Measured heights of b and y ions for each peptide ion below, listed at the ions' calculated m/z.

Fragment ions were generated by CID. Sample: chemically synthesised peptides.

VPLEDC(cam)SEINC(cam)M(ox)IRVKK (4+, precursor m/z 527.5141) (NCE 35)
177.464 1 y4+++
197.128 1 b2
215.159 1 y5+++
264.170 1 y6+++
265.692 1 y4++
275.208 2 y2
310.213 1 b3
317.514 1 y7+++
322.234 1 y5++
355.528 14 y8+++
374.276 1 y3
393.223 22 y9+++
395.752 2 y6++
436.237 4 y10+++
439.255 2 b4
475.767 20 y7++
518.591 20 y12+++
530.377 1 y4
532.789 15 y8++
554.282 3 b5
589.331 100 y9++
637.643 4 y15+++
643.461 1 y5
653.852 29 y10++
654.315 29 b16+++
669.994 8 y16+++
697.368 14 y11++
714.313 16 b6
777.383 1 y12++
790.497 2 y6
801.345 7 b7
834.897 1 y13++
867.386 1 b14++
899.418 1 y14++
916.921 1 b15++
930.387 29 b8
950.527 1 y7
1004.487 1 y16++
1043.471 2 b9
1157.514 1 b10

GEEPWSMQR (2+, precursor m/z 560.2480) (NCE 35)
175.119 3 y1
187.071 14 b2
261.129 1 y4++
303.178 11 y2
316.114 17 b3
354.168 2 y5++
402.695 52 y6++
413.167 3 b4
434.218 7 y3
467.216 30 y7++
521.250 15 y4
531.737 6 y8++
599.246 7 b5
686.278 4 b6
707.329 5 y5
804.382 100 y6
817.319 5 b7
933.425 10 y7
945.377 8 b8

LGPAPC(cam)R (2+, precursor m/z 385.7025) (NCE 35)
171.113 4 b2
175.119 1 y1
252.123 1 y4++
268.166 2 b3
300.650 100 y5++
329.160 17 y6++
335.150 1 y2
339.203 15 b4
432.202 46 y3
436.255 1 b5
503.239 5 y4
596.286 1 b6
600.292 12 y5
657.314 7 y6

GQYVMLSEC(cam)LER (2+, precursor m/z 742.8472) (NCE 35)
304.162 13 y2
349.151 16 b3
397.179 1 y6++
417.246 8 y3
448.219 19 b4
519.241 2 y8++
568.776 32 y9++
577.276 30 y4
579.260 17 b5
650.307 36 y10++
692.344 61 b6
706.319 51 y5
714.336 51 y11++
779.376 15 b7
793.351 100 y6
906.435 59 y7
908.418 13 b8
1037.475 77 y8
1068.449 6 b9
1136.544 24 y9
1181.533 16 b10
1299.607 18 y10
1310.576 18 b11

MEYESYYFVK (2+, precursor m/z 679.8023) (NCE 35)
246.181 1 y2
261.090 24 b2
393.250 7 y3
403.708 1 y6++
424.154 10 b3
468.229 1 y7++
549.761 9 y8++
553.196 10 b4
556.313 11 y4
614.282 2 y9++
640.228 4 b5
719.376 11 y5
803.292 4 b6
806.408 35 y6
935.451 31 y7
966.355 4 b7
1098.514 100 y8
1113.423 2 b8
1212.492 6 b9
1227.557 10 y9

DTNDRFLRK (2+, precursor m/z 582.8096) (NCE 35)
217.082 1 b2
282.187 1 y4++
303.214 1 y2
331.125 1 b3
360.237 30 y5++
375.164 1 b6++
416.298 1 y3
417.751 2 y6++
431.706 1 b7++
446.152 1 b4
474.772 2 y7++
509.757 33 b8++
525.296 100 y8++
563.366 4 y4
602.253 2 b5
719.468 1 y5
749.321 1 b6
834.494 2 y6
862.405 6 b7
948.537 1 y7
1018.506 1 b8
1049.585 1 y8